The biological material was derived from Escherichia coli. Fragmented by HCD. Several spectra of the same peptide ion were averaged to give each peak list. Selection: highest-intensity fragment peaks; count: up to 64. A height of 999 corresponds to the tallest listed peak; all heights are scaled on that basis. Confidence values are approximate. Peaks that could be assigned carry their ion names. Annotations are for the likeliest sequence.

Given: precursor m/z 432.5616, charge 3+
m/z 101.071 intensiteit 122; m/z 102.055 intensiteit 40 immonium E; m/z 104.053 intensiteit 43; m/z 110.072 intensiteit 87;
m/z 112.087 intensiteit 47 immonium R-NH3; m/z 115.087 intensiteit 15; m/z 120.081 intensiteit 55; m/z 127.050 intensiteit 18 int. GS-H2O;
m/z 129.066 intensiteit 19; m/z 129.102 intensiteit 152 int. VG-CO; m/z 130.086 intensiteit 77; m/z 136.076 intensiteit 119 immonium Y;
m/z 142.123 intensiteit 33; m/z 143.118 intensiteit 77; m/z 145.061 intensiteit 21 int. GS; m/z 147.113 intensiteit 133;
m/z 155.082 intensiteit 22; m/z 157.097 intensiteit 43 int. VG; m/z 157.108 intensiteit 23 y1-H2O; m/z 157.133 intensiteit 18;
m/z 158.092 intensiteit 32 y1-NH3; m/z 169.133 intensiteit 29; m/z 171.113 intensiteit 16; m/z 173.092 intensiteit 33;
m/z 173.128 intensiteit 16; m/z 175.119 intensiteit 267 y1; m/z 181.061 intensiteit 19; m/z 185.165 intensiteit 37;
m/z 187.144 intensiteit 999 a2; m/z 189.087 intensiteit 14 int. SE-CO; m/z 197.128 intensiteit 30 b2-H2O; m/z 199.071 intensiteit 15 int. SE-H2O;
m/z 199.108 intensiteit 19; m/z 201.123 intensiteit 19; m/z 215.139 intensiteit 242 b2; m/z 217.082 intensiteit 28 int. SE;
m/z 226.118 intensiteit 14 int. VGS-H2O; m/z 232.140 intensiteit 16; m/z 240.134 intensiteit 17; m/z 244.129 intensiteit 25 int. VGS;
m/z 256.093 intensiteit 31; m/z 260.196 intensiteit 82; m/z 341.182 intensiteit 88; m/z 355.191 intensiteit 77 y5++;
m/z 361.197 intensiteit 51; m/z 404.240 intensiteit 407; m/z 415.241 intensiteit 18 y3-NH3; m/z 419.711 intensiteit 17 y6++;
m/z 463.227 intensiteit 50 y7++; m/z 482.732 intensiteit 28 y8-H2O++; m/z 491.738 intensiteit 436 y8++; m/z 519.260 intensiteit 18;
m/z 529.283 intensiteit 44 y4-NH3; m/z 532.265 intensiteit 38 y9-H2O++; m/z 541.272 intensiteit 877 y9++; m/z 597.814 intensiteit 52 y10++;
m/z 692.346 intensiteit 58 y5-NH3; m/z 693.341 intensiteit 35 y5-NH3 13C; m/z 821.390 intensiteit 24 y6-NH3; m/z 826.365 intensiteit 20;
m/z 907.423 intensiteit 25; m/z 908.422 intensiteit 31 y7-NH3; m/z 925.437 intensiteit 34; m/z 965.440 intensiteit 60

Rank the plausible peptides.
TLVGSEYNTRR
Confidence: secure

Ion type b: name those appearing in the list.
b2.

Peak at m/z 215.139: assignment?
The ion observed at m/z 215.139 is b2. It represents the first 2 residues (TL), charge 1+.